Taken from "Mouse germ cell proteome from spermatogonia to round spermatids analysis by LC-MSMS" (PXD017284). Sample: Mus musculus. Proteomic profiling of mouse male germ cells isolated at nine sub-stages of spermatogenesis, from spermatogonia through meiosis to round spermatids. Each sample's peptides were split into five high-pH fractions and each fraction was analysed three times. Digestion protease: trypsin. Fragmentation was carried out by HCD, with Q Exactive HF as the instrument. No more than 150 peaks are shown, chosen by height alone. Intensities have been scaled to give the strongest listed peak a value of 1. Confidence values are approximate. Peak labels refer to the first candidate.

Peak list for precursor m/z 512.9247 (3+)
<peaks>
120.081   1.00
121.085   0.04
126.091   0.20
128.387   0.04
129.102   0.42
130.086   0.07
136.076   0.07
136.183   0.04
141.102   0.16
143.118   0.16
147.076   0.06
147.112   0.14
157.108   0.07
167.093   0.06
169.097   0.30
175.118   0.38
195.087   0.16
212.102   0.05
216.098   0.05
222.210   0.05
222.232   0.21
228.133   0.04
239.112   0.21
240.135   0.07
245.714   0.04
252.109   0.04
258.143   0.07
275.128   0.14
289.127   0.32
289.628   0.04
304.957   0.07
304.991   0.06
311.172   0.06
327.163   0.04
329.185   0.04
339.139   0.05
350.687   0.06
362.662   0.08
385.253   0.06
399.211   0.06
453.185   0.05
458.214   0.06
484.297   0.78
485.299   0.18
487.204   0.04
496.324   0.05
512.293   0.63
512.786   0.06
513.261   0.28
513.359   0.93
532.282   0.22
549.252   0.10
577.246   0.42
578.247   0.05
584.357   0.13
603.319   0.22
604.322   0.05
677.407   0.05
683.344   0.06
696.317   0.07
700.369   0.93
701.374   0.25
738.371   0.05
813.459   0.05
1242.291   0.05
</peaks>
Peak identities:
- y_1, 175.118
- y_5, 532.282
- y_6, 603.319
- y_7, 700.369
- y_7++, 350.687
- y_8, 813.459
- b_2, 239.112
- b_6, 577.246
- b_6++, 289.127
- b_7++, 362.662
- y_1-H2O, 157.108
- y_7-NH3, 683.344
- a_6, 549.252
- int. PA-CO, 141.102
- int. GH-CO, 167.093
- int. PA, 169.097
- int. GH, 195.087
- int. SQ, 216.098
- int. PAA, 240.135
- int. GGH, 252.109
- int. PAAA, 311.172
- int. HSGG, 339.139
- immonium F, 120.081
- immonium F 13C, 121.085
- b_6++ 13C, 289.628
- b_6 13C, 578.247
- y_6 13C, 604.322
- y_7 13C, 701.374
Top hit: THSGGHFIPAAASQR 0.99
Modifications: none; Formula: C66H101N23O20; Precursor error: -4.6 ppm; Explained intensity: 50%; Bonds covered: 7 of 14; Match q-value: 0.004; From protein: Esterase OVCA2 (Ovca2, Q9D7E3); Position in protein: 199-213; Precursor neutral mass: 1535.752 Da; Peptide ends: one end was not made by the enzyme